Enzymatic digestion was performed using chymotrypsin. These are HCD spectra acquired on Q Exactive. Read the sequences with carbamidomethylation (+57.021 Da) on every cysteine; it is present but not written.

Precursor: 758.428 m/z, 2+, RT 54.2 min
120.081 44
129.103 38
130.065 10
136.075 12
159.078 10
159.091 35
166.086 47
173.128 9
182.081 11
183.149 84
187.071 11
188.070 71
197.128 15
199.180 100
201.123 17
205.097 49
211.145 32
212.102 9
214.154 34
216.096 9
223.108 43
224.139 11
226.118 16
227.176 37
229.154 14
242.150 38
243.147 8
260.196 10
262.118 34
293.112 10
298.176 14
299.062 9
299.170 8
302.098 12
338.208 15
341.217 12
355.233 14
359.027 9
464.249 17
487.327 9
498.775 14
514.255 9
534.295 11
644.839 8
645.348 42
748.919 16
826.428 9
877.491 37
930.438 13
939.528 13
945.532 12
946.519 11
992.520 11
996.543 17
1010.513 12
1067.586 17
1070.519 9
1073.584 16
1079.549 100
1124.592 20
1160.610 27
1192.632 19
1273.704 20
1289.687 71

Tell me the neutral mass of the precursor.
From (m/z − 1.00728) × 2 we get 1514.841 Da.

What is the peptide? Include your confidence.
  ILPISDVRASIGAGF (secure, 99%)

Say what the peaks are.
199.180 (a2), 1079.549 (y11), 1289.687 (y13), 205.097 (y2-H2O), 166.086 (y1), 120.081 (imm. F), 223.108 (y2), 645.348 (y13 2+), 242.150 (int IGA), 227.176 (b2), 877.491 (y9), 1192.632 (y12), 464.249 (y5), 298.176 (int PIS), 992.520 (y10), 299.170 (int IGAG)

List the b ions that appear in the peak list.
b2.